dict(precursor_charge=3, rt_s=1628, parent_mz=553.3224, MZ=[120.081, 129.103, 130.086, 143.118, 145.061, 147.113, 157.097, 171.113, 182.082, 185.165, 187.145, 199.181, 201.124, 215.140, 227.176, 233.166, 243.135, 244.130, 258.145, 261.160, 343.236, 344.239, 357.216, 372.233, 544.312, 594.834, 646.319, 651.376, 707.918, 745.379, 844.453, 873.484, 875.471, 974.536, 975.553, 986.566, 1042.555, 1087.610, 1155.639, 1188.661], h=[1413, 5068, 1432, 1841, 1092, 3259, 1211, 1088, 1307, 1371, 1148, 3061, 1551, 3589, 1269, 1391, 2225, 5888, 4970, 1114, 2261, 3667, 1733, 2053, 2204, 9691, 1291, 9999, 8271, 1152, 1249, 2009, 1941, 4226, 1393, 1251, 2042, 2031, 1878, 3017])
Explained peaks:
- 147.11: y(1) +K
- 873.48: y(7)
- 986.57: y(8) +I
- 1087.61: y(9) +T
- 544.31: y(9)++
- 1188.66: y(10) +T
- 594.83: y(10)++
- 651.38: y(11)++ +I
- 707.92: y(12)++ +L
- 145.06: b(2) +SG
- 244.13: b(3) +V
- 357.22: b(4) +L
- 129.10: y(1)-H2O
- 130.09: y(1)-NH3
- 157.10: int. GV
- 187.15: int. IT-CO
- 199.18: int. LI-CO
- 215.14: int. IT
- 227.18: int. LI
Rank 1: SGVLITTINERDVIK [0.99]
Modified residues: none | Share of listed intensity explained: 62% | Backbone bonds with an ion: 8 of 14 | Organism: Methanococcus maripaludis | Order not shown by the fragments: S1-G2, N9-I14

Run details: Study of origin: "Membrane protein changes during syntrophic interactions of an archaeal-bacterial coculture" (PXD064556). The study's record names Nitratidesulfovibrio vulgaris str. Hildenborough and Methanococcus maripaludis S2. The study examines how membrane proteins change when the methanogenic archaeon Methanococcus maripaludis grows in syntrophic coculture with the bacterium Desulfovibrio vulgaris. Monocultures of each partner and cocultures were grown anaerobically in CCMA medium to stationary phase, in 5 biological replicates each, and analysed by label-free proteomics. Sample conditions: treatment: monoculture; material: whole cells; medium: CCMA medium, anaerobic, 37 °C; time: stationary phase. Protease: trypsin. These are HCD spectra acquired on Orbitrap Exploris 480.